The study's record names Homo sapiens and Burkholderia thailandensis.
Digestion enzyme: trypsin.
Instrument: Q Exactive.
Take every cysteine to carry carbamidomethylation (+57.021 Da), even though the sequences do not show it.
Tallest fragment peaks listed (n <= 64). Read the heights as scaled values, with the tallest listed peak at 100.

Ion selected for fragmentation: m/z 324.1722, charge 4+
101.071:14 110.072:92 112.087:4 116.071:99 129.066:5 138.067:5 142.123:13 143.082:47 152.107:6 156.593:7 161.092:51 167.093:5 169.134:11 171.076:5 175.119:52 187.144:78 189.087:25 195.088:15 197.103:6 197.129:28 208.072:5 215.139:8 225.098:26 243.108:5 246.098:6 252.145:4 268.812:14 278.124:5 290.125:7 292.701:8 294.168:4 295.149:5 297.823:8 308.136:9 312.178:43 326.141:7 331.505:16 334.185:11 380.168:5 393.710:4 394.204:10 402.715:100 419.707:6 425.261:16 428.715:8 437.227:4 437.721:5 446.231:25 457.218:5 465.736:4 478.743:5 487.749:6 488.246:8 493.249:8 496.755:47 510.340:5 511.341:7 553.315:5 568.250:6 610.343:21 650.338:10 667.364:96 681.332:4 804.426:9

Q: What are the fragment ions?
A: y1 at 175.119, y2 at 312.178, y2++ at 156.593, y3 at 425.261, y4 at 553.315, y5 at 610.343, y6 at 667.364, y6++ at 334.185, y7 at 804.426, y7++ at 402.715, y7+++ at 268.812, y8++ at 446.231, y8+++ at 297.823, y9++ at 496.755, y9+++ at 331.505, b2 at 189.087, y2-H2O at 294.168, y2-NH3 at 295.149, y6-NH3 at 650.338, y7-NH3++ at 394.204, y8-H2O++ at 437.227, y8-NH3++ at 437.721, y9-H2O++ at 487.749, y9-NH3++ at 488.246, b2-H2O at 171.076, a2 at 161.092, internal-HG-CO at 167.093, internal-TI-CO at 187.144, internal-HG at 195.088, internal-SH-CO at 197.103, internal-TI-H2O at 197.129, internal-TI at 215.139, internal-SH at 225.098, internal-GGQ at 243.108, internal-HGGQ at 380.168, immonium Q at 101.071, immonium H at 110.072, immonium R-NH3 at 112.087

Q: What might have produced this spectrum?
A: STITSHGGQIHR (high, 99%)